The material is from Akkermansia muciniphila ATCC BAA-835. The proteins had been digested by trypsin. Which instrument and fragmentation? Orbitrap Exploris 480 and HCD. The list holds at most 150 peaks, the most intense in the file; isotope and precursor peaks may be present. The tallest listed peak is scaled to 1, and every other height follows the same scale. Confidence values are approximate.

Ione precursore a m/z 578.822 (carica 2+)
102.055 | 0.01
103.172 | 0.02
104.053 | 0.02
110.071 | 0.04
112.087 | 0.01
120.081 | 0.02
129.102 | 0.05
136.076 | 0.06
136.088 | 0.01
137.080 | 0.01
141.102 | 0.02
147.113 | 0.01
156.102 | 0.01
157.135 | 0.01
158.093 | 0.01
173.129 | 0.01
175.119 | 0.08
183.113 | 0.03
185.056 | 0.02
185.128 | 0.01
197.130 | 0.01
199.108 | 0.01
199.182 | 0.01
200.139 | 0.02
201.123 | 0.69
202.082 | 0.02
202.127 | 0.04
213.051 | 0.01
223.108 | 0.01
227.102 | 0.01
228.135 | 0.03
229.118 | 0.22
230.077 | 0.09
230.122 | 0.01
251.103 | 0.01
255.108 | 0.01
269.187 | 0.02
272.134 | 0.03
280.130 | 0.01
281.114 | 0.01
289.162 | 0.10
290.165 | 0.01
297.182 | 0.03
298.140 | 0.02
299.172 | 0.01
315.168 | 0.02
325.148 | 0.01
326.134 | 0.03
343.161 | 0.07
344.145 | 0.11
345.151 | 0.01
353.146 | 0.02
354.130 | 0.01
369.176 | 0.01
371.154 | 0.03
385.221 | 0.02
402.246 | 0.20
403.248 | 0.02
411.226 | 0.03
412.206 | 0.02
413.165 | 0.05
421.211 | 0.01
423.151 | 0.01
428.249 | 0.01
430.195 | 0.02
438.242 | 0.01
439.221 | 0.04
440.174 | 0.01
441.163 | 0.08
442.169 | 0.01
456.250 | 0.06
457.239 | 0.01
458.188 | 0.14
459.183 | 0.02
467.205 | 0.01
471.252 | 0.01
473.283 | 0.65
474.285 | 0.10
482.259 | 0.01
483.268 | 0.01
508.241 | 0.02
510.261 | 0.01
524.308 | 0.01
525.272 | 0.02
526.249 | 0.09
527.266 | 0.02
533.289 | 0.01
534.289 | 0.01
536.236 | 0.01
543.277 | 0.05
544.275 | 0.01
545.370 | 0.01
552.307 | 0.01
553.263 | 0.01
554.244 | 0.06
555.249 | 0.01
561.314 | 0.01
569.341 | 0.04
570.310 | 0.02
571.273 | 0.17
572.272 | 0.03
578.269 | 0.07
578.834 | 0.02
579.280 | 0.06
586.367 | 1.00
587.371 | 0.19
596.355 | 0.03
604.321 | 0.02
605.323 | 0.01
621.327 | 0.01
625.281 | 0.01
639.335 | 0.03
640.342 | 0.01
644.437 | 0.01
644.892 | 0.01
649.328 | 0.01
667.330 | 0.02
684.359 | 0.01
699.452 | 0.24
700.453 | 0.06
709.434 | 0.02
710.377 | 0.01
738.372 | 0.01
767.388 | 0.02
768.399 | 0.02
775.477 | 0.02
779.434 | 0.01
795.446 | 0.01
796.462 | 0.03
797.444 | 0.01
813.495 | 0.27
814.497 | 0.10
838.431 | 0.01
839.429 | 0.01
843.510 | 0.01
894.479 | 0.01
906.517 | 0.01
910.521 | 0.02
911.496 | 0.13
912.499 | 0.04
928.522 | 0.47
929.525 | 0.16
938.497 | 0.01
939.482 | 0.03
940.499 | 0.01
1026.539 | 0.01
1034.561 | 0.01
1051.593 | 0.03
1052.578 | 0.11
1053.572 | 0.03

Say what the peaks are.
y(1): 175.119
y(2): 289.162
y(3): 402.246
y(4): 473.283
y(5): 586.367
y(6): 699.452
y(7): 813.495
y(8): 928.522
b(2): 229.118
b(3): 344.145
b(4): 458.188
b(5): 571.273
b(6): 684.359
y(1)-NH3: 158.093
y(2)-NH3: 272.134
y(3)-NH3: 385.221
y(5)-NH3: 569.341
y(7)-NH3: 796.462
y(8)-NH3: 911.496
b(3)-H2O: 326.134
b(4)-H2O: 440.174
b(4)-NH3: 441.163
b(5)-H2O: 553.263
b(5)-NH3: 554.244
b(6)-NH3: 667.330
b(7)-NH3: 738.372
a(2): 201.123
a(4): 430.195
a(5): 543.277
prec-NH3++: 570.310
LA-CO internal: 157.135
LA internal: 185.128
NL-CO internal: 200.139
DN-CO internal: 202.082
NL internal: 228.135
DN internal: 230.077
ALN internal: 299.172
LDN internal: 343.161
imm(R-NH3): 112.087
a(2) iso1: 202.127
b(2) iso1: 230.122
y(2) iso1: 290.165
b(3) iso1: 345.151
y(3) iso1: 403.248
b(4)-NH3 iso1: 442.169
y(4) iso1: 474.285
b(5)-NH3 iso1: 555.249
b(5) iso1: 572.272
y(5) iso1: 587.371
y(6) iso1: 700.453
y(7) iso1: 814.497
y(8)-NH3 iso1: 912.499
y(8) iso1: 929.525

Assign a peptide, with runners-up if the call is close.
DLDNLLALNR
Reliability: 99%
Looks chimeric with: YSMMVTLLAK, charge 2, m/z 578.81; its peaks: y(1) 147.113, b(2) 251.103, y(5) 545.370, y(6) 644.437, y(7) 775.477, y(8) 906.517